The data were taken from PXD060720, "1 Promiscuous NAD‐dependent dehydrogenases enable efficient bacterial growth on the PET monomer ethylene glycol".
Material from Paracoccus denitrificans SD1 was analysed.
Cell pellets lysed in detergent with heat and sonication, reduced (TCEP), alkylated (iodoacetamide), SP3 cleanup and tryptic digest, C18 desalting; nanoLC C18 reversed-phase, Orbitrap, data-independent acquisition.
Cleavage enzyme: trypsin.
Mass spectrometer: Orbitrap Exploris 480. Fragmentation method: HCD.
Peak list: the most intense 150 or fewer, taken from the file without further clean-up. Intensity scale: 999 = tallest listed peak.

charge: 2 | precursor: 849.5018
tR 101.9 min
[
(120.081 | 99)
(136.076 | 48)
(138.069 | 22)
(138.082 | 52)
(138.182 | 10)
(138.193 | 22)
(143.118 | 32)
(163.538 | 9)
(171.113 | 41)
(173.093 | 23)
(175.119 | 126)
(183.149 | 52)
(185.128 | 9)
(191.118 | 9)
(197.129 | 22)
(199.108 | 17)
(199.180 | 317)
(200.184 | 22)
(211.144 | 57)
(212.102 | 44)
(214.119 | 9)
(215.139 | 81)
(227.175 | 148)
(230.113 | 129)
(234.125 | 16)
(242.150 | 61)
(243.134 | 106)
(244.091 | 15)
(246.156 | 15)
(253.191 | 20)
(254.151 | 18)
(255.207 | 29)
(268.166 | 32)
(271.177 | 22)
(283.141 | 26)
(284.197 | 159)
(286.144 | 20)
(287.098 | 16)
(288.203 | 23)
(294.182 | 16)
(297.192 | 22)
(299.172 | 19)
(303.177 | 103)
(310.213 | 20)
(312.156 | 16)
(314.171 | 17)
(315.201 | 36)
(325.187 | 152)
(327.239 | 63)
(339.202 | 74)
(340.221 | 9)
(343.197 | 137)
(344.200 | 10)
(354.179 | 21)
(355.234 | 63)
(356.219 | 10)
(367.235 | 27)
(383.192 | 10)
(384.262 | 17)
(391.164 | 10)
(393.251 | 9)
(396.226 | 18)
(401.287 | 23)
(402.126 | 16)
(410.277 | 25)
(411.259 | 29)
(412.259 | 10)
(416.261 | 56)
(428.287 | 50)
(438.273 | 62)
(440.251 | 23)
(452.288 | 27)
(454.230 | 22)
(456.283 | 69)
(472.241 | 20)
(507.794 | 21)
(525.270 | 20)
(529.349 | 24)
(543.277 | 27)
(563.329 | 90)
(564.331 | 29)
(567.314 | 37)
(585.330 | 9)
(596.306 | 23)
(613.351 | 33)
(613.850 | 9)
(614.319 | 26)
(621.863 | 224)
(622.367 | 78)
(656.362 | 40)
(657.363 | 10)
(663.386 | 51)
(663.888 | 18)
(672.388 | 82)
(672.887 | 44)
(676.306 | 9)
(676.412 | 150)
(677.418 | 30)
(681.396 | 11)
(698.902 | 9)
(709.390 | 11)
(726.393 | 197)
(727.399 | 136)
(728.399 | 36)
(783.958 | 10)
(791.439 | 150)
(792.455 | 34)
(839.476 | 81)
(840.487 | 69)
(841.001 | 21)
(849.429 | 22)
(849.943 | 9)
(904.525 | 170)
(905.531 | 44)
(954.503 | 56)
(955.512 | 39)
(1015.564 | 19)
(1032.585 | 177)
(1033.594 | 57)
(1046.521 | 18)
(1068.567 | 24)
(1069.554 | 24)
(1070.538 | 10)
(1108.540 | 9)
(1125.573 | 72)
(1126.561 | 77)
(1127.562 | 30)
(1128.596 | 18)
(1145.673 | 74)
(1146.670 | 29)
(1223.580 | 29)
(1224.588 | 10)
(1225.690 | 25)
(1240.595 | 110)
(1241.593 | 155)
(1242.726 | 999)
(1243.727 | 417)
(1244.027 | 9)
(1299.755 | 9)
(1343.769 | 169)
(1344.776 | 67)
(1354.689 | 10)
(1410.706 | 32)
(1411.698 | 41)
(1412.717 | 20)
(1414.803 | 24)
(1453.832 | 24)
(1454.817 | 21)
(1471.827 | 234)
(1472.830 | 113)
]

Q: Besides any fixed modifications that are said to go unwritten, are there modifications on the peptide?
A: No.

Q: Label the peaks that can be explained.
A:
| m/z | ion |
|---|---|
| 120.081 | immonium F |
| 143.118 | IG-CO internal |
| 171.113 | IG internal |
| 173.093 | AT internal |
| 175.119 | y1 |
| 183.149 | PL-CO internal |
| 199.108 | TP internal |
| 199.180 | a2 |
| 200.184 | a2 iso1 |
| 211.144 | PL internal |
| 212.102 | GAT-H2O internal |
| 227.175 | b2 |
| 230.113 | GAT internal |
| 242.150 | LQ internal |
| 271.177 | y2-NH3 |
| 284.197 | b3 |
| 288.203 | y2 |
| 327.239 | a4 |
| 339.202 | PLQ internal |
| 343.197 | IGAT internal |
| 344.200 | IGAT internal iso1 |
| 355.234 | b4 |
| 384.262 | y3-NH3 |
| 391.164 | DFQ internal |
| 401.287 | y3 |
| 428.287 | a5 |
| 438.273 | b5-H2O |
| 440.251 | TPLQ internal |
| 452.288 | PLQI internal |
| 456.283 | b5 |
| 507.794 | y8-H2O^2+ |
| 529.349 | y4 |
| 567.314 | PLQID internal |
| 613.351 | y10-NH3^2+ |
| 613.850 | y10-NH3^2+ iso1 |
| 621.863 | y10^2+ |
| 622.367 | y10^2+ iso1 |
| 663.386 | y11-H2O^2+ |
| 663.888 | y11-H2O^2+ iso1 |
| 672.388 | y11^2+ |
| 672.887 | y11^2+ iso1 |
| 676.412 | y5 |
| 677.418 | y5 iso1 |
| 698.902 | y12-H2O^2+ |
| 783.958 | y14-H2O^2+ |
| 791.439 | y6 |
| 904.525 | y7 |
| 905.531 | y7 iso1 |
| 1015.564 | y8-NH3 |
| 1032.585 | y8 |
| 1033.594 | y8 iso1 |
| 1145.673 | y9 |
| 1146.670 | y9 iso1 |
| 1225.690 | y10-NH3 |
| 1242.726 | y10 |
| 1243.727 | y10 iso1 |
| 1343.769 | y11 |
| 1344.776 | y11 iso1 |
| 1414.803 | y12 |
| 1471.827 | y13 |
| 1472.830 | y13 iso1 |

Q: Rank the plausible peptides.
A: LIGATPLQIDFQLIR - almost certain

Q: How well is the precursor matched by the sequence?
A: The calculated m/z equals 849.5011; accordingly, the error equals +0.9 ppm.

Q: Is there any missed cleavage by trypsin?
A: No site was missed.